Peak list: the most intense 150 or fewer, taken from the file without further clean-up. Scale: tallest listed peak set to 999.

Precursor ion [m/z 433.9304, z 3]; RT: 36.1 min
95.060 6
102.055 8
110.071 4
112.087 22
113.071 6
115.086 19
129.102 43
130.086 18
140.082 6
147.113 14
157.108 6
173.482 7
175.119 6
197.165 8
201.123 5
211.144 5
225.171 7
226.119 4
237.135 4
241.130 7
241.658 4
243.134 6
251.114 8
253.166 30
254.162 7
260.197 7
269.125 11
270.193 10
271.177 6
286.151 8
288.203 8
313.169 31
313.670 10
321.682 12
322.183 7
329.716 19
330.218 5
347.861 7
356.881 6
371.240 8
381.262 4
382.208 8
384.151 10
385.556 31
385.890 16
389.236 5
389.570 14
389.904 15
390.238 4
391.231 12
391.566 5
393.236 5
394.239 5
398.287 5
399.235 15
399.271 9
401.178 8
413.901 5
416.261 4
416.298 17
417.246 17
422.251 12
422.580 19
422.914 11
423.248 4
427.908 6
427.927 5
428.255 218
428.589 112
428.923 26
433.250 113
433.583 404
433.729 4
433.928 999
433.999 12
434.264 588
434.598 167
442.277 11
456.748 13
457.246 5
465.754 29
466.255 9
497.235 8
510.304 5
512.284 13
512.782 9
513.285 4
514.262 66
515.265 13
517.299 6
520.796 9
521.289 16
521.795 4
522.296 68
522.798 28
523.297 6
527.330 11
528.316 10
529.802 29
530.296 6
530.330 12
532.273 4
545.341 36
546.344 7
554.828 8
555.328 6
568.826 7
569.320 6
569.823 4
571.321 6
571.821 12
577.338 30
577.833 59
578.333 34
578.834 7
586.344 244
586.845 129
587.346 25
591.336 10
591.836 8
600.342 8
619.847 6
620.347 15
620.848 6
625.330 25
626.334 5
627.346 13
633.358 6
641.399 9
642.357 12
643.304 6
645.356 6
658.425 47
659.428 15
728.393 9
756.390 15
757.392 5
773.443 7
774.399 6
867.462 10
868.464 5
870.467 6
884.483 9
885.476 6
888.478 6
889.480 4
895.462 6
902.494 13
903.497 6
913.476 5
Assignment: KLREDLERLK (prob. 99%)
Modifications: none
Chemical formula: C56H102N18O17
Monoisotopic mass: 1298.7670 Da
Matched intensity: 72%
Bonds covered: 9 of 9
Protein: Small ribosomal subunit protein uS13 (RPS18, P62269)
Location: 106-115
Organism: Homo sapiens
Marked peaks: immonium E at 102.055, immonium R-NH3 at 112.087, y1-H2O at 129.102, y1-NH3 at 130.086, y1 at 147.113, int LE at 243.134, y2 at 260.197, int LR at 270.193, int RE at 286.151, b5-NH3++ at 313.169, b5-NH3++ M+1 at 313.670, b5++ at 321.682, b5++ M+1 at 322.183, y5++ at 329.716, y5++ M+1 at 330.218, b3-NH3 at 381.262, y9+++ at 391.231, y9+++ M+1 at 391.566, b3 at 398.287, int LRE at 399.235, y3-NH3 at 399.271, int RED at 401.178, y3 at 416.298, p-H2O+++ at 427.927, p-NH3+++ at 428.255, p-NH3+++ M+1 at 428.589, p-NH3+++ M+2 at 428.923, p+++ at 433.928, p+++ M+1 at 434.264, p+++ M+2 at 434.598, b4-NH3 at 510.304, b8-NH3++ at 512.284, b8-NH3++ M+1 at 512.782, b8-NH3++ M+2 at 513.285, int LRED at 514.262, int LRED M+1 at 515.265, b8++ at 520.796, y8-NH3++ at 521.289, y8-NH3++ M+1 at 521.795, b4 at 527.330, y4-NH3 at 528.316, y8++ at 529.802, y4 at 545.341, y4 M+1 at 546.344, b9-NH3++ at 568.826, b9++ at 577.338, y9-NH3++ at 577.833, y9-NH3++ M+1 at 578.333, y9-NH3++ M+2 at 578.834, y9++ at 586.344, y9++ M+1 at 586.845, y9++ M+2 at 587.346, b5-NH3 at 625.330, b5-NH3 M+1 at 626.334, y5-NH3 at 641.399, b5 at 642.357, y5 at 658.425, y5 M+1 at 659.428, b7-NH3 at 867.462, b7-NH3 M+1 at 868.464, b7 at 884.483, y7 at 902.494, y7 M+1 at 903.497

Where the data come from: The analysed material came from Homo sapiens. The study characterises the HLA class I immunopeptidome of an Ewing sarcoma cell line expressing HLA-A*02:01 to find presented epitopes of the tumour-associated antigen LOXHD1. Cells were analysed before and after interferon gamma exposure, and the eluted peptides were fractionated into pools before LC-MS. Experimental condition: run type: fraction series; strain: SK-N-MC expressing HLA-A*02:01; material: cells; health: Ewing sarcoma; treatment: interferon gamma; dose: 100 IU/mL; time: 24 h; extract: HLA class I peptides (bb7.2 immunoprecipitation); fraction: 6. Sample preparation did not include digestion with a protease. Fragmentation was carried out by HCD, with Orbitrap Fusion as the instrument.